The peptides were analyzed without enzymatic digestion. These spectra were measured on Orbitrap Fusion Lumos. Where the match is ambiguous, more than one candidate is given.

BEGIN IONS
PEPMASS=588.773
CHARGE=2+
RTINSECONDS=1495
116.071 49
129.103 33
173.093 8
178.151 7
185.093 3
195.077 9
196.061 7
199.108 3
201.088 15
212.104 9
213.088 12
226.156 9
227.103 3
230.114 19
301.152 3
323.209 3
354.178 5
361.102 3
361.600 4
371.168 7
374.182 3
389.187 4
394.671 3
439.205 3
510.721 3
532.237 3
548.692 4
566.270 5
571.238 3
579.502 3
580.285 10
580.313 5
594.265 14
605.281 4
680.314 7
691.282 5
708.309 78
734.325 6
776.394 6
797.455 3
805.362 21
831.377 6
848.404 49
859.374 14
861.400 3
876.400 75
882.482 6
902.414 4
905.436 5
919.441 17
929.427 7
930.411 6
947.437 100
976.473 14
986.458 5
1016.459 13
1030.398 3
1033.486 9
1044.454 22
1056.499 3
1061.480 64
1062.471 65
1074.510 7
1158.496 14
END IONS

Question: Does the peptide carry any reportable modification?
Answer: None.

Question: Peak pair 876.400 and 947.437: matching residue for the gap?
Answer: Gap of 71.037 observed, consistent with residue mass 71.037 for alanine (A).

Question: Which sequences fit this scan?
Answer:
1. AEQQHNPAANP (99%)

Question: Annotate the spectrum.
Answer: {"y1": 116.071, "y2": 230.114, "y3": 301.152, "y8": 848.404, "y9": 976.473, "b2": 201.088, "b5": 594.265, "b6": 708.309, "b7": 805.362, "b8": 876.400, "b9": 947.437, "b10": 1061.480, "y2-H2O": 212.104, "y2-NH3": 213.088, "y4-H2O": 354.178, "y8-NH3": 831.377, "b6-NH3": 691.282, "b7-NH3++": 394.671, "b8-NH3": 859.374, "b9-H2O": 929.427, "b9-NH3": 930.411, "b10-NH3": 1044.454, "a2": 173.093, "a5": 566.270, "a6": 680.314, "a9": 919.441, "a10": 1033.486}